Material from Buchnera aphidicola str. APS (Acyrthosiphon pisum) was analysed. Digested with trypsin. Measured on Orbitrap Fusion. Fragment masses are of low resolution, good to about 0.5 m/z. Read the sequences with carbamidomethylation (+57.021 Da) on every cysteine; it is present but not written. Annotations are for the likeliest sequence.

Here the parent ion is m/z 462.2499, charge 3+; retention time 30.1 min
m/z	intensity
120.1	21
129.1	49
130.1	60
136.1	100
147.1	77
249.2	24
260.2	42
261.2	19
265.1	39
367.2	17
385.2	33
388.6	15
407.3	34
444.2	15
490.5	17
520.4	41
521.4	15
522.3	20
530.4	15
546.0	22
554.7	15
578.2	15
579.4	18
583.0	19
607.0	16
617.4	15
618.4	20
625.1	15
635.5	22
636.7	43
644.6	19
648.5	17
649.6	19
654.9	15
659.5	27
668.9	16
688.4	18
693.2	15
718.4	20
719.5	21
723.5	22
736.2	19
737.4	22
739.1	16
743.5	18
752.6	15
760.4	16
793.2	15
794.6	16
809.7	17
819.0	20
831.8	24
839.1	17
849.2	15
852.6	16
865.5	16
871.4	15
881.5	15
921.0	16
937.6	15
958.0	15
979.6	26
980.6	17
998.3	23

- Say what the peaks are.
  - y1 +K, 147.1
- y2 +L, 260.2
- y4 +FL, 520.4
- y5 +K, 648.5
- y8 +DTD, 979.6
- y8++, 490.5
- y10++ +YE, 636.7
- b6, 737.4
- b7 +K, 865.5
- y1-H2O, 129.1
- a2, 249.2
- imm F, 120.1
- imm Y, 136.1
- y8 iso1, 980.6

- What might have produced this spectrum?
  IYEDTDKFLLK
Confidence: 0.99